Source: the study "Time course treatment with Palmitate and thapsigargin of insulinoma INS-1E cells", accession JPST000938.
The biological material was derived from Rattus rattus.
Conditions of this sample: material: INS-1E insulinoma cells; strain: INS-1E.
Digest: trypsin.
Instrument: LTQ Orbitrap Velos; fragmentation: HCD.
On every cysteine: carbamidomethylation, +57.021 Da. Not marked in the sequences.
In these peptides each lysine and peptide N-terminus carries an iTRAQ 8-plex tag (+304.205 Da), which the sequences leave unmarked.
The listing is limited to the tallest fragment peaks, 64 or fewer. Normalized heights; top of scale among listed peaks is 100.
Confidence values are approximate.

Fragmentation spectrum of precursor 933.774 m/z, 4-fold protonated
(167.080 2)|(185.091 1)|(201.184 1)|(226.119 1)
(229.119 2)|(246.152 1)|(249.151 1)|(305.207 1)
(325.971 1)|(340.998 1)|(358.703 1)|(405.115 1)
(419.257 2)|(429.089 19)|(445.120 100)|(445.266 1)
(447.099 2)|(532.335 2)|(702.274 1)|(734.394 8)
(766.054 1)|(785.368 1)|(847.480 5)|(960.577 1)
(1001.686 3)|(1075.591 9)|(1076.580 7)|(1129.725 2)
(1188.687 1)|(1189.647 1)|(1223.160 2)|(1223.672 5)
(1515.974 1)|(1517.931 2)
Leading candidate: NLSDLIDLVPSLCEDLLSSVDQPLKIAR (prob. 0.90)
Elemental formula: C150[13C]14H279N41[15N]2O52S
Calculated mass: 3731.0640 Da
Intensity explained: 27%
Bond coverage: 12 of 27
Residues the ladder does not order: S3-D4, P10-L17, S18-D21, P23-I26, A27-R28
Fragment annotation:
246.15 y2
305.21 intact tag
419.26 b1
532.34 b2
702.27 int(PSLCED)
734.39 b4
847.48 b5
960.58 b6
1001.69 y6
1075.59 b7
1076.58 b7 isotope
1129.73 y7
1188.69 b8
1223.16 y19 2+
1223.67 y19 2+ isotope
1517.93 y11